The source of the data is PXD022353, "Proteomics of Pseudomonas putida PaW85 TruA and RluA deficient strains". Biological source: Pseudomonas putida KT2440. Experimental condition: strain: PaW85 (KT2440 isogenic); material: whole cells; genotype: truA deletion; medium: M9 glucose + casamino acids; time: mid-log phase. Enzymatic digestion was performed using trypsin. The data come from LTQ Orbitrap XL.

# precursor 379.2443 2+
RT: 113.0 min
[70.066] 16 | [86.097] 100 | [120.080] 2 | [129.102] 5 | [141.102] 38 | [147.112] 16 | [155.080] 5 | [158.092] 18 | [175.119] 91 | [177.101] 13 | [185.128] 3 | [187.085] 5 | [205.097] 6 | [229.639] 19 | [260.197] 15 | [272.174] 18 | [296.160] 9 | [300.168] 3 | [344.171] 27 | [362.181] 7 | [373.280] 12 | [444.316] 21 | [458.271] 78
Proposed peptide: EALALLK
P(correct): 50%
Also possible: ALEALLK 30%
More than one peptide fits the precursor and some of the fragments.
Neutral mass: 756.474 Da
Peak identities, taking the likeliest candidate:
86.097: immonium L/I
129.102: y1-H2O
147.112: y1
260.197: y2
296.160: b3-H2O
373.280: y3
444.316: y4